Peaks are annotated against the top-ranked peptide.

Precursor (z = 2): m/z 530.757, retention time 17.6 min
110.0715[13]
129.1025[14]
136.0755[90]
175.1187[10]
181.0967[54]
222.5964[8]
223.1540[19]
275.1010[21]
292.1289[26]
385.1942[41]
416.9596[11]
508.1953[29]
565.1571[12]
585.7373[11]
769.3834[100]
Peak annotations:
| m/z | ion |
|---|---|
| 769.3834 | y7+ |
| 385.1942 | y7++ |
| 292.1289 | b2+ |
| 129.1025 | y1-H2O+ |
| 275.1010 | b2-NH3+ |
| 136.0755 | Imm-Y |
First choice: YQPQGDQPK, 60%
Neutral mass: 1059.499 Da

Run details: Species sampled: Bacillus atrophaeus ATCC 9372. The sample: strain: ATCC 9372; material: spores; extract: SDS-PAGE single band, trypsin digest. Digestion: trypsin. Data were collected on Q Exactive HF.